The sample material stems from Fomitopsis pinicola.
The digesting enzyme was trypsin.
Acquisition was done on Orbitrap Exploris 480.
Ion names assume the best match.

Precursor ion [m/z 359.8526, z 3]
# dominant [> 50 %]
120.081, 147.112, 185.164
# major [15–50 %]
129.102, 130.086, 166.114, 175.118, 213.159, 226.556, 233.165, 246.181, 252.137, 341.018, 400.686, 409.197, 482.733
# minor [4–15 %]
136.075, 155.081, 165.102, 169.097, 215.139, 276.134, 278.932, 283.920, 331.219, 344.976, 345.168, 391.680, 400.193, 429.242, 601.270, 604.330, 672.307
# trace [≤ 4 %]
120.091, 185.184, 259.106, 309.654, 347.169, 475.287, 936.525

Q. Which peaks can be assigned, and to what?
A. y1 +R (175.118), y2 +R (331.219), y2++ (166.114), y4++ +GD (252.137), y5++ +D (309.654), y6++ +A (345.168), y7++ +Q (409.197), y8++ +F (482.733), y5-NH3 (601.270), y6-NH3 (672.307), y7-H2O++ (400.193), y7-NH3++ (400.686), a2 (233.165), int. FQ (276.134), int. FQA (347.169), imm(F) (120.081)

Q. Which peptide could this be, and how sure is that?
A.
* LFQADGDRR, 99%